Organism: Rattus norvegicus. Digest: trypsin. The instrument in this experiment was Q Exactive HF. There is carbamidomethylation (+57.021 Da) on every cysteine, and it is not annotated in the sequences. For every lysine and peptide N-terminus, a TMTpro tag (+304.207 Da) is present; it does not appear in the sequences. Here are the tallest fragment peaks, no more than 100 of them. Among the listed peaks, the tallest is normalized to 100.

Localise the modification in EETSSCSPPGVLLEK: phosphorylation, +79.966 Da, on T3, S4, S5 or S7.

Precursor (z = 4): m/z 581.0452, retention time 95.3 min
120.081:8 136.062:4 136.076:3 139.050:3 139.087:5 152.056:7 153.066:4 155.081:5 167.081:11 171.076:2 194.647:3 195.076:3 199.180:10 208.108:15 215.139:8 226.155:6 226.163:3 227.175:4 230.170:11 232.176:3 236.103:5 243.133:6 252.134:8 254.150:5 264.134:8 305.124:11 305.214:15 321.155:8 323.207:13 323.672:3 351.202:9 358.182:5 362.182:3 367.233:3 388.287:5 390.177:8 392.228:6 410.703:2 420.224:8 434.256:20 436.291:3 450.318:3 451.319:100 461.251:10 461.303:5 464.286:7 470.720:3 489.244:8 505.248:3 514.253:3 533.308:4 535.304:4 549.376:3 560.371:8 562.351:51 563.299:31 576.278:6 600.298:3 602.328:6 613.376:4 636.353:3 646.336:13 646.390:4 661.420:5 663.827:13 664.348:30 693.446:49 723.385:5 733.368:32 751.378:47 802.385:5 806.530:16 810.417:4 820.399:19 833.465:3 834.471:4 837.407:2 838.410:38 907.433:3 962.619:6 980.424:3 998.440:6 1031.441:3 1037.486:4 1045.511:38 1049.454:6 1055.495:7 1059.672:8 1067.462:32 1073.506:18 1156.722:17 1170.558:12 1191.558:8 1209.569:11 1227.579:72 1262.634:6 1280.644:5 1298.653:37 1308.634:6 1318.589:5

What is seen for b5 at 838.410 and b6 at 998.440 fits S7 and does not fit S5. What is seen for b4 at 751.378, b5 at 838.410 and b6 at 998.440 fits S7 and does not fit S4. The site that agrees with b3 at 664.348, b4 at 751.378 and b5 at 838.410 is S7 and not T3. site: S7 | peptide: EETSSCS(ph)PPGVLLEK.

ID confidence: 99%
Annotation: {"int PG": 155.081, "int LL-CO": 199.180, "int LE-CO": 215.139, "y1++": 226.163, "int LL": 227.175, "int LE": 243.133, "int PPG": 252.134, "int PGV": 254.150, "cleaved tag": 305.214, "int PPGV": 351.202, "int PGVL": 367.233, "b1": 434.256, "y1": 451.319, "int PPGVL": 464.286, "a2": 535.304, "y2-H2O": 562.351, "b2": 563.299, "y9-H3PO4++": 613.376, "a3": 636.353, "b3-H2O": 646.336, "b3": 664.348, "y3": 693.446, "a4": 723.385, "b4-H2O": 733.368, "b4": 751.378, "y4": 806.530, "a5": 810.417, "b5-H2O": 820.399, "b5": 838.410, "y6": 962.619, "b6-H2O": 980.424, "b6": 998.440, "y7": 1059.672, "b7-H3PO4": 1067.462, "y8": 1156.722, "b10-H3PO4": 1318.589}